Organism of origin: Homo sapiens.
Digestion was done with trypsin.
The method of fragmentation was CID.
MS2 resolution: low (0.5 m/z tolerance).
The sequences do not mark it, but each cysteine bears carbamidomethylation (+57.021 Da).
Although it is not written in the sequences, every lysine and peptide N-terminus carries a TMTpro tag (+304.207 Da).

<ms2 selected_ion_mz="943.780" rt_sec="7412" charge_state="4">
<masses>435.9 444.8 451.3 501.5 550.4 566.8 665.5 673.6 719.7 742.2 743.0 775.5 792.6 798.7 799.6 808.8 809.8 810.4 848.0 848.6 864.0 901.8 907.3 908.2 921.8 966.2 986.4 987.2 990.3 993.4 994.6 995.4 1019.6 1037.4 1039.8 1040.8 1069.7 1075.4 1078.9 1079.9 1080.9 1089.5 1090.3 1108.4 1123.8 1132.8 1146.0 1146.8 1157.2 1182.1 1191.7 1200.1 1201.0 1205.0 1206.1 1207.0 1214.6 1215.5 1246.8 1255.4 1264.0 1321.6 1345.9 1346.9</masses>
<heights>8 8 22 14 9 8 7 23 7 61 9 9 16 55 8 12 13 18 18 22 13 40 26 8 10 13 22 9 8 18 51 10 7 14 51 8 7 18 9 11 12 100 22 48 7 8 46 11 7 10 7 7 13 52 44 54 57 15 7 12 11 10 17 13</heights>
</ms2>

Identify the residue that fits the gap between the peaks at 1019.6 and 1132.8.
The residue matching the gap of 113.2 is leucine or isoleucine (L/I), residue mass 113.1.

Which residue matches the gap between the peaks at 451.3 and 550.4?
Between the peaks lies a gap of 99.1, matching valine (V), for which the residue mass is 99.1.

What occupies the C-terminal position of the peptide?
Residue: lysine (K).

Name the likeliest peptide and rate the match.
VEANSTLLNVHIVFEGEKEFDQNVK (confidence 99%)

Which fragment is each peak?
{"451.3": "y1", "550.4": "y2", "566.8": "b8²⁺", "742.2": "b11²⁺", "775.5": "y4-NH3", "792.6": "y4", "798.7": "b12²⁺", "848.0": "b13²⁺", "901.8": "y10²⁺", "907.3": "b19³⁺ or y5", "921.8": "b14²⁺", "966.2": "y11²⁺", "986.4": "b15²⁺", "990.3": "y20³⁺", "994.6": "b21³⁺", "1019.6": "b7", "1039.8": "y12²⁺", "1080.9": "y23³⁺ or y13-NH3²⁺", "1089.5": "y13²⁺", "1108.4": "b24³⁺", "1123.8": "y24³⁺", "1132.8": "b8", "1146.0": "y14²⁺", "1214.6": "y15²⁺", "1246.8": "b9", "1264.0": "y16²⁺", "1345.9": "b10", "1346.9": "b10+i"}

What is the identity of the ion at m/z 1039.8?
m/z 1039.8 is y12²⁺: the last 12 residues (FEGEKEFDQNVK), charge 2+.

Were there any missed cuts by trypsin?
The peptide has 1, after K18.